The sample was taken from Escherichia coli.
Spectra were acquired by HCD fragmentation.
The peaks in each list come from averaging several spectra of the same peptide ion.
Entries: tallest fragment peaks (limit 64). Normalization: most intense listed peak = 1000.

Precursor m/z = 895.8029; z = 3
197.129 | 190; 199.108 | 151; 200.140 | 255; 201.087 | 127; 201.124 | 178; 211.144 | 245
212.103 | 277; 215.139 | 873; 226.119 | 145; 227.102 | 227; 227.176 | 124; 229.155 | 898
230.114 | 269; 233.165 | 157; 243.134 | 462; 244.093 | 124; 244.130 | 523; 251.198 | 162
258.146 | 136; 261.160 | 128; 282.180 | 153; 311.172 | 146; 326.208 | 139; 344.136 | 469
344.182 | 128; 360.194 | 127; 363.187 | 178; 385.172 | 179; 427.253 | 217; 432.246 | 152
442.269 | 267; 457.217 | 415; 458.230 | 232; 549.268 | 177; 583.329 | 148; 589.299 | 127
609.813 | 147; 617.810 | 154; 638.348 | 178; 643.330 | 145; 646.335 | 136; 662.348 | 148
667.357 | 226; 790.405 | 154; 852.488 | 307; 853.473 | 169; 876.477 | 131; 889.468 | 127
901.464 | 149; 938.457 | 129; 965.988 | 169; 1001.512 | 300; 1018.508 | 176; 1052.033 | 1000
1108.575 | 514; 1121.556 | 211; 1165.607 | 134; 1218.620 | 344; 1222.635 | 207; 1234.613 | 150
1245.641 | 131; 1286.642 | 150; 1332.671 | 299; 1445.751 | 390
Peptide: LENLITAEEQVLSNLEVSRDGVEK (prob. 99%)
Modified residues: none; Elemental formula: C114H193N31O43; Theoretical neutral mass: 2684.3869 Da; Intensity explained: 40%; Backbone bonds with an ion: 14 of 23; Source protein: Uncharacterized protein YjfJ (yjfJ, P0AF78); Residues: 100-123; Stretches of unproven order: N3-L4, E9-V11, N14-L15, S18-D20, G21-K24
Fragment annotation: y4 (432.246), y7 +SRD (790.405), y8 +V (889.468), y9 +E (1018.508), y11 +NL (1245.641), y12 +S (1332.671), y13 +L (1445.751), y16(2+) +EQV (901.464), y17(2+) +E (965.988), y18(2+) +A (1001.512), y19(2+) +T (1052.033), y20(2+) +I (1108.575), y23(2+) +ENL (1286.642), b2 +LE (243.134), y2-H2O (258.146), b6-NH3 (667.357), b11-H2O (1222.635), a2 (215.139), int. NLIT (442.269), int. VSRD (458.230)